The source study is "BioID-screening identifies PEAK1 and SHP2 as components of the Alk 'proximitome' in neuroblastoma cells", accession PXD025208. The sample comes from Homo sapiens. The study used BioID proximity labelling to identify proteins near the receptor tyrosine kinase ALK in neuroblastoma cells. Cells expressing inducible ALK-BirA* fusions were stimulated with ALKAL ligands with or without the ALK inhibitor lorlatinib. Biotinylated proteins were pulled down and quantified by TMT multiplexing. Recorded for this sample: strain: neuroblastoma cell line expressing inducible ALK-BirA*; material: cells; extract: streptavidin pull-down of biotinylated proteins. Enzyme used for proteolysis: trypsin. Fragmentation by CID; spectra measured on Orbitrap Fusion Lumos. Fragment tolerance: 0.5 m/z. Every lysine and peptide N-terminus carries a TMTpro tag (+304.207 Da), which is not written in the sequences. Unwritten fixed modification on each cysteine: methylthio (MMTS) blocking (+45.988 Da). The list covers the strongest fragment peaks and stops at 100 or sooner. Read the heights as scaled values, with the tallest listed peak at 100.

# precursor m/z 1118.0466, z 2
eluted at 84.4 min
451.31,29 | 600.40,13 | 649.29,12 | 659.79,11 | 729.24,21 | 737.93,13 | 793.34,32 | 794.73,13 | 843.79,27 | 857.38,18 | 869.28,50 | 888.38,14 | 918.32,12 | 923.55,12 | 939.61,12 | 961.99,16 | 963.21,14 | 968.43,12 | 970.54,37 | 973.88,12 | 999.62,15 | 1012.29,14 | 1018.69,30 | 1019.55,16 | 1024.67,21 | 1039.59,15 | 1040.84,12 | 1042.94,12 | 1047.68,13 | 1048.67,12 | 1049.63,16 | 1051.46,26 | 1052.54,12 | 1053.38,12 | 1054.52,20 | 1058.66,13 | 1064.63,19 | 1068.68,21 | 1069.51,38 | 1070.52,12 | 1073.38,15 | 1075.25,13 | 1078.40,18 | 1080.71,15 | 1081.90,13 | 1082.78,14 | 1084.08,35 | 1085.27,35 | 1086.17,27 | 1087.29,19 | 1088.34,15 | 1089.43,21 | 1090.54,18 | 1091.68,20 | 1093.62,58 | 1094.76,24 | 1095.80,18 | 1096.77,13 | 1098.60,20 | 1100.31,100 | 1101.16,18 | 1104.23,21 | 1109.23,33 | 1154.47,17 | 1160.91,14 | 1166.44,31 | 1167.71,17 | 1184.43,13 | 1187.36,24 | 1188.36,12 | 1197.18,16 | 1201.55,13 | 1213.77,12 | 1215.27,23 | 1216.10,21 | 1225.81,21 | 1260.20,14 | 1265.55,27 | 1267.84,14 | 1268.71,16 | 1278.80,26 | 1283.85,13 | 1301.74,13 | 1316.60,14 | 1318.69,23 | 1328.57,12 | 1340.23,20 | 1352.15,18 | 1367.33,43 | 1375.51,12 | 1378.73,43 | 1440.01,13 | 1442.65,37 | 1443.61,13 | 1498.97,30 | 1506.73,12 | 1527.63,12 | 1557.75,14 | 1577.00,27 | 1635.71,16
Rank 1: ELMDEEDVLQECK, very strong
PTMs: only the fixed ones; Elemental formula: C81[13C]14H157N17[15N]4O33S3; Calculated mass: 2234.0766 Da; Error: +0.9 ppm; Protein match: Serine/threonine-protein phosphatase 6 regulatory subunit 3 (PPP6R3, Q5H9R7); Protein positions: 26-38; Taxon: Homo sapiens; Order not shown by the fragments: E1-M3
What each peak is:
- 1378.73: b9
- 1069.51: y6
- 970.54: y5
- 1442.65: y9
- 1109.23: precursor-H2O++
- 793.34: b4
- 1166.44: b7
- 451.31: y1
- 1265.55: b8
- 1051.46: b6
- 729.24: y3
- 857.38: y4
- 1635.71: b11
- 1557.75: y10
- 1184.43: y7
- 600.40: y2
- 1443.61: y9 isotope
- 1070.52: y6 isotope
- 1506.73: b10